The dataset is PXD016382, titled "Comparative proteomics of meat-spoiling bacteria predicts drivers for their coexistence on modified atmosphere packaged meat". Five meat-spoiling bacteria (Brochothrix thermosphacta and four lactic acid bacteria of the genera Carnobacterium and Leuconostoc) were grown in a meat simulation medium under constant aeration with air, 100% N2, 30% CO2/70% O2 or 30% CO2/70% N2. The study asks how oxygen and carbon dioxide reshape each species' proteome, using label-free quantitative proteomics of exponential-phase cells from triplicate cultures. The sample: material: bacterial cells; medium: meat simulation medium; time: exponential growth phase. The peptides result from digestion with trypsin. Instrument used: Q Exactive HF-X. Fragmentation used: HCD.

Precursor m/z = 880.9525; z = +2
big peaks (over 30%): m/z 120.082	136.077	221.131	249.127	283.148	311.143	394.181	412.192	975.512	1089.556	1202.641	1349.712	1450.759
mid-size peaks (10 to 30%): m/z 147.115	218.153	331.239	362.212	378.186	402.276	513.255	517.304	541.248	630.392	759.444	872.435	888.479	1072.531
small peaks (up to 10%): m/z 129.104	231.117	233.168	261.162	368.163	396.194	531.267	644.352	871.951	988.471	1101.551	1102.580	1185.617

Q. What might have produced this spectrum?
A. YFTFLNSEEIDALAK, probability 99%

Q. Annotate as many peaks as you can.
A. y1 = 147.115, y2 = 218.153, y3 = 331.239, y4 = 402.276, y5 = 517.304, y6 = 630.392, y8 = 888.479, y9 = 975.512, y10 = 1089.556, y11 = 1202.641, y12 = 1349.712, y13 = 1450.759, b2 = 311.143, b3 = 412.192, y1-H2O = 129.104, y10-NH3 = 1072.531, y11-NH3 = 1185.617, b3-H2O = 394.181, b4-H2O = 541.248, a2 = 283.148, precursor-H2O(2+) = 871.951, precursor-NH3(2+) = 872.435, int(FT-CO) = 221.131, int(FT-H2O) = 231.117, int(FL-CO) = 233.168, int(FT) = 249.127, int(FL) = 261.162, int(TFL) = 362.212, int(FTF-H2O) = 378.186, int(FTF) = 396.194, Imm-F = 120.082, Imm-Y = 136.077

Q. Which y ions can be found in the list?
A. y1, y2, y3, y4, y5, y6, y8, y9, y10, y11, y12 and y13.

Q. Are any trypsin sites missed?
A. It has none.

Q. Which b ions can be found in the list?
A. b2 and b3.